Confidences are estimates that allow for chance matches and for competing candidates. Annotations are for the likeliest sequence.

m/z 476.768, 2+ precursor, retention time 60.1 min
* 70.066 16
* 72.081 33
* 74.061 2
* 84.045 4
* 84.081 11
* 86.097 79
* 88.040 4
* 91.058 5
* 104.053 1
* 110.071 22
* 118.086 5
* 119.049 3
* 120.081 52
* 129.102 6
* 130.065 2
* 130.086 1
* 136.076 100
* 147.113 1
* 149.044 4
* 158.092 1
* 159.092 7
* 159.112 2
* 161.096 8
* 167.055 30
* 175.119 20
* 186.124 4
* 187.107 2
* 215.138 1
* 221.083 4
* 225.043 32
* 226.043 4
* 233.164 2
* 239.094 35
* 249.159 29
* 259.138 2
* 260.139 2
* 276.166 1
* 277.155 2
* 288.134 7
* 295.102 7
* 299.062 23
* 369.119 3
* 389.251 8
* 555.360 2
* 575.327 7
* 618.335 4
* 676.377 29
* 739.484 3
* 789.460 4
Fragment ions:
* 175.119 = y1 +R
* 276.166 = y2 +T
* 389.251 = y3 +L
* 575.327 = y4 +W
* 676.377 = y5 +T
* 789.460 = y6 +L
* 277.155 = b2 +YL
* 158.092 = y1-17
* 259.138 = y2-17
* 249.159 = a2
* 215.138 = internal-LT
* 260.139 = internal-TW-28
* 288.134 = internal-TW
* 74.061 = immonium T
* 86.097 = immonium L/I
* 136.076 = immonium Y
* 159.092 = immonium W
First choice: YLTWLTR
Confidence in the match: 0.99
Formula: C46H69N11O11 | Matched intensity: 47% | Backbone bonds with an ion: 6 of 6 | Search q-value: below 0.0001 | Order not shown by the fragments: none

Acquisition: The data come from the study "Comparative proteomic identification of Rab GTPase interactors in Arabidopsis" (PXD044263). The material is from Arabidopsis thaliana. Experimental condition: strain: Col-0; material: roots; treatment: naphthyl acetic acid; dose: 5 µM; time: 3 days after treatment (17 days growth); medium: 0.3x Murashige and Skoog, 1% sucrose, liquid; extract: anti-GFP co-immunoprecipitation of crosslinked microsomes. Protein digestion was performed with trypsin. The spectra were recorded on Q Exactive.